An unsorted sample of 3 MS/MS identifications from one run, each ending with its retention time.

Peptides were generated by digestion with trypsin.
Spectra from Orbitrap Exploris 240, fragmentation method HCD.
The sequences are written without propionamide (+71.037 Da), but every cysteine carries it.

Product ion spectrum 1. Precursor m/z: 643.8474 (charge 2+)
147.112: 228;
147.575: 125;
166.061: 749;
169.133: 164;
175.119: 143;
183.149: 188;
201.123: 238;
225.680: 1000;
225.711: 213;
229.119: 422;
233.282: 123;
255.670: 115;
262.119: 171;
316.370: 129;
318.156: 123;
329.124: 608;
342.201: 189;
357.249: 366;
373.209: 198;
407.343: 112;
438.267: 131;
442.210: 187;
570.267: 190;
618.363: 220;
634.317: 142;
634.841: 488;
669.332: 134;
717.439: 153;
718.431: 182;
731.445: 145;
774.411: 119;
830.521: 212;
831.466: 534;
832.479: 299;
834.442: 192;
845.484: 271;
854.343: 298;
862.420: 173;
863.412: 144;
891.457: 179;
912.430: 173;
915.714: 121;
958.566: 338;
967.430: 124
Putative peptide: [Formyl]-HYLQVFNPIK (prob. 90%)
Ion assignments: [(166.061, "b1"), (329.124, "b2"), (634.841, "parent-18^2"), (357.249, "y3"), (958.566, "y8"), (845.484, "y7"), (147.112, "y1"), (618.363, "y5"), (570.267, "b4"), (442.210, "b3"), (912.430, "b7-18"), (717.439, "y6"), (669.332, "b5")]
Retention time: 28.1 min

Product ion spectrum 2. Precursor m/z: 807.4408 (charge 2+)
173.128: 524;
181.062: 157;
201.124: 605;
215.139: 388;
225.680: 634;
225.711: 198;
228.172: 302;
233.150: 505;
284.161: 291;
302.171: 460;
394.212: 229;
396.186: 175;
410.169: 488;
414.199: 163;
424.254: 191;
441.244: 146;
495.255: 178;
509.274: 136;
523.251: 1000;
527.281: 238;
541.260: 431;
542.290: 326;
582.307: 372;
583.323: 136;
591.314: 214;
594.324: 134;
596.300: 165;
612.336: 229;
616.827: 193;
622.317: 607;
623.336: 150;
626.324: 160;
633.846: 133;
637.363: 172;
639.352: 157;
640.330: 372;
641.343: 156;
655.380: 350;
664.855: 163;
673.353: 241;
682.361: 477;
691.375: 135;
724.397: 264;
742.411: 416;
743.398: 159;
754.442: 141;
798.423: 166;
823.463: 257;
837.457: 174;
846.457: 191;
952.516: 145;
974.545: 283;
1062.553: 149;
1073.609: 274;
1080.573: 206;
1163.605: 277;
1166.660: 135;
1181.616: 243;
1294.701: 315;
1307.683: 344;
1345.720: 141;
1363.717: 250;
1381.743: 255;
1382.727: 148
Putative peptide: ESGPGLVKPSQTLSLT (prob. 99%)
Ion assignments: [(523.251, "b6-18"), (622.317, "b7-18"), (201.124, "internal-LS"), (173.128, "internal-LS-28"), (233.150, "y2"), (410.169, "b5-18"), (682.361, "b14-18^2"), (302.171, "y3-18"), (541.260, "b6"), (215.139, "y2-18"), (582.307, "b12-18^2"), (640.330, "b7"), (1294.701, "b13"), (228.172, "internal-VK"), (974.545, "y9"), (1163.605, "b12-18"), (1073.609, "y10"), (1381.743, "b14"), (1363.717, "b14-18"), (1181.616, "b12"), (527.281, "internal-PSQTL"), (612.336, "a7"), (591.314, "b12^2"), (1080.573, "b11"), (846.457, "y8"), (798.423, "parent-18^2"), (414.199, "internal-PSQT"), (639.352, "b13-17^2"), (1062.553, "b11-18"), (441.244, "internal-KPSQ"), (952.516, "b10"), (691.375, "b14^2")]
Retention time: 24.0 min

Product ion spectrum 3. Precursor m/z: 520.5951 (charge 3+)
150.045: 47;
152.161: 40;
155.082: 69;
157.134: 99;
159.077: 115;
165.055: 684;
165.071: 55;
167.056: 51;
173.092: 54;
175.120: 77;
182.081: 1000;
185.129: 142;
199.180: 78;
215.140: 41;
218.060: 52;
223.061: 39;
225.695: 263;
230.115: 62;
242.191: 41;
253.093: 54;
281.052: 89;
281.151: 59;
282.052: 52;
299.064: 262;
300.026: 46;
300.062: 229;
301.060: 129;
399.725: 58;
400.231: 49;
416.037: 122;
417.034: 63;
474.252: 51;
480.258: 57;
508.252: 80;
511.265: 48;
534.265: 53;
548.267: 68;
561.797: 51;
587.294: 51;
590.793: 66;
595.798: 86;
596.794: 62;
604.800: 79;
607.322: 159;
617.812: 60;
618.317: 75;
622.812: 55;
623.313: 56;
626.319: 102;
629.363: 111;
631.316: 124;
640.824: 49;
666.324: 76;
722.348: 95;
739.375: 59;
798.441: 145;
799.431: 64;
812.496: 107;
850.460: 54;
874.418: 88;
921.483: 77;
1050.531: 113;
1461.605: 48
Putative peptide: IADAHVDKAESAAVY (prob. 99%)
Ion assignments: [(182.081, "y1"), (607.322, "b6"), (185.129, "b2"), (631.316, "b13-18^2"), (1050.531, "b10"), (157.134, "a2"), (722.348, "b7"), (595.798, "b12-18^2"), (508.252, "b5"), (604.800, "b12^2"), (921.483, "b9"), (230.115, "internal-SAA"), (281.151, "y2"), (480.258, "a5")]
Retention time: 16.1 min